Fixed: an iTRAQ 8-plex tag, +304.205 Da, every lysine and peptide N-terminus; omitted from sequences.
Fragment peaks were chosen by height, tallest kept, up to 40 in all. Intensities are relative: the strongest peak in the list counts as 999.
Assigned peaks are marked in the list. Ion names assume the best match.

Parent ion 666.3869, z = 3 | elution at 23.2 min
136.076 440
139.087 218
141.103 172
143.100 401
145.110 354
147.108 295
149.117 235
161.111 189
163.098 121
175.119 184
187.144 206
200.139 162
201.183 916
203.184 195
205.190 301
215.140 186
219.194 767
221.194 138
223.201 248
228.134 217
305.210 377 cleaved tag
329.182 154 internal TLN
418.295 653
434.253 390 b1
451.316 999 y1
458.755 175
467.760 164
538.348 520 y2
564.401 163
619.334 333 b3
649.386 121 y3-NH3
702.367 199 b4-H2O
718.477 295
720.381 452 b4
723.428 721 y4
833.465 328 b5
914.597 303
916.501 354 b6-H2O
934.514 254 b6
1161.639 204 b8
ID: EGQTITLNIGQSK
Conf.: 0.99
Share of listed intensity explained: 41%; Cleavages seen: 9 of 12

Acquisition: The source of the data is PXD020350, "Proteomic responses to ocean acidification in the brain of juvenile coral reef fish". Organism(s): Acanthochromis polyacanthus. The sample: material: whole brain; time: juvenile, 5 weeks old; extract: protein, tryptic peptides, SCX fractionated; mixed channels: control and elevated CO2 (short-term, long-term, inter-generational) for sensitive and tolerant parental phenotypes. enzyme=trypsin. Source instrument: Q Exactive HF.